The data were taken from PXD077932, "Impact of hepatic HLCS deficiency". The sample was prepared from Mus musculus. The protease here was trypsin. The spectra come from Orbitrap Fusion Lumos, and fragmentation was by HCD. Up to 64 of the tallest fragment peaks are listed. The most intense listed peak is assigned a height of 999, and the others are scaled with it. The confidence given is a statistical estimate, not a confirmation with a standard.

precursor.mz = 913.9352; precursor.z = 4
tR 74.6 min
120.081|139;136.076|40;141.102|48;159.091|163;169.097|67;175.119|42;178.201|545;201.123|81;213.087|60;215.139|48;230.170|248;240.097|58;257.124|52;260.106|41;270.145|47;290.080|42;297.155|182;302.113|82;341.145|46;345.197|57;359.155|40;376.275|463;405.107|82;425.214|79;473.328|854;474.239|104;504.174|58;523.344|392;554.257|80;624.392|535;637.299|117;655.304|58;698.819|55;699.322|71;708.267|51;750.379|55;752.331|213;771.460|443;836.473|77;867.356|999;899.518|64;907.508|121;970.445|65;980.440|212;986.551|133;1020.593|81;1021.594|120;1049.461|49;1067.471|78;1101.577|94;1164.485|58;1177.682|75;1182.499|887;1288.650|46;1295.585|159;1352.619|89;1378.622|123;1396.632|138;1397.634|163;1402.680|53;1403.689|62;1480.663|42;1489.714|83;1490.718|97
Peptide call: [TMT6plex]-DEYDDLSDLTPAQQETLSDWDSQFTFK[TMT6plex]
Match confidence: 0.99
Formula: C156[13C]8H240N34[15N]2O58 | Error: -0.8 ppm | Matched intensity: 73% | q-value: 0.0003 | Protein match: Membrane-associated progesterone receptor component 1 (Pgrmc1, O55022) | Position in protein: 137-163
Peak labels: 376.275 = y1 | 523.344 = y2 | 624.392 = y3 | 771.460 = y4 | 899.518 = y5 | 986.551 = y6 | 1101.577 = y7 | 1402.680 = y9 | 1489.714 = y10 | 345.197 = b1 | 474.239 = b2 | 637.299 = b3 | 752.331 = b4 | 867.356 = b5 | 980.440 = b6 | 1067.471 = b7 | 1182.499 = b8 | 1295.585 = b9 | 1396.632 = b10 | 1049.461 = b7-H2O | 1164.485 = b8-H2O | 1378.622 = b10-H2O | 141.102 = internal-PA-CO | 169.097 = internal-PA | 201.123 = internal-LS | 215.139 = internal-LT | 257.124 = internal-QQ | 270.145 = internal-TPA | 297.155 = internal-PAQ | 302.113 = internal-DW | 341.145 = internal-QET-H2O | 359.155 = internal-QET | 425.214 = internal-PAQQ | 504.174 = internal-SDWD | 554.257 = internal-PAQQE | 655.304 = internal-PAQQET | 120.081 = F immonium | 136.076 = Y immonium | 159.091 = W immonium | 230.170 = intact tag | 1397.634 = b10 M+1 | 1403.689 = y9 M+1 | 1490.718 = y10 M+1